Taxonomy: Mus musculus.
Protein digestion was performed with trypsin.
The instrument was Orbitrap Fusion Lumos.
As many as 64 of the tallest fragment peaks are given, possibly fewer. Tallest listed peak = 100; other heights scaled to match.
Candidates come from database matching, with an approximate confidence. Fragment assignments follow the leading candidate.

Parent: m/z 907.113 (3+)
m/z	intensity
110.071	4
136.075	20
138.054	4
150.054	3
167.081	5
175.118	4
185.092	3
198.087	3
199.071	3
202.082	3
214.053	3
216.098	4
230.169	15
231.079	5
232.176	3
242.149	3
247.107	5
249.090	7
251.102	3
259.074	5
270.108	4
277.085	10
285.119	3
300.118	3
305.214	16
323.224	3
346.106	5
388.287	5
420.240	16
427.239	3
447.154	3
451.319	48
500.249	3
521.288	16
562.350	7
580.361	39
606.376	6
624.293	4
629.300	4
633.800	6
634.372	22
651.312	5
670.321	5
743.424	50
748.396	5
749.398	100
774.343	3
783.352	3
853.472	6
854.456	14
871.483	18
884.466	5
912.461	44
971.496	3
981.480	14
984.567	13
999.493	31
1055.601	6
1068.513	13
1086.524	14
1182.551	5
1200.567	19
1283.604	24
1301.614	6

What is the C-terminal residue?
That is lysine (K).

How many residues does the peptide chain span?
The peptide has 18 residues.

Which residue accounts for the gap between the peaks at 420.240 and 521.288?
They sit 101.048 apart, and that matches threonine (T) (residue mass 101.048).

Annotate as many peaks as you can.
451.319 -> y1 +K(+304.21) | 580.361 -> y2 +E | 743.424 -> y3 +Y | 871.483 -> y4 +Q | 984.567 -> y5 +L | 1055.601 -> y6 +A | 420.240 -> b1 +(+304.21)-D | 521.288 -> b2 +T | 634.372 -> b3 +L | 749.398 -> b4 +D | 912.461 -> b5 +Y | 999.493 -> b6 +S | 1086.524 -> b7 +S | 1200.567 -> b8 +N | 1301.614 -> b9 +T | 562.350 -> y2-H2O | 853.472 -> y4-H2O | 854.456 -> y4-NH3 | 427.239 -> y4-H2O^2 | 981.480 -> b6-H2O | 1068.513 -> b7-H2O | 1182.551 -> b8-H2O | 1283.604 -> b9-H2O | 606.376 -> a3 | 884.466 -> a5 | 971.496 -> a6 | 198.087 -> int. NT-H2O | 202.082 -> int. SN | 216.098 -> int. NT | 231.079 -> int. TM(+15.99)-H2O | 242.149 -> int. LQ | 249.090 -> int. TM(+15.99) | 251.102 -> int. YS | 259.074 -> int. M(+15.99)E-H2O | 277.085 -> int. M(+15.99)E | 136.075 -> immonium Y | 305.214 -> intact tag

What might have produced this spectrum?
(+304.21)-DTLDYSSNTM(+15.99)ESALQYEK(+304.21) (99%)

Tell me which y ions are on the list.
y1, y2, y3, y4, y5 and y6.

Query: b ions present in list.
b1, b2, b3, b4, b5, b6, b7, b8 and b9.

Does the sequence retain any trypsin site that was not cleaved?
No missed cleavages.

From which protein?
Cysteine--tRNA ligase, cytoplasmic (Cars1, Q9ER72), residues 523 to 540.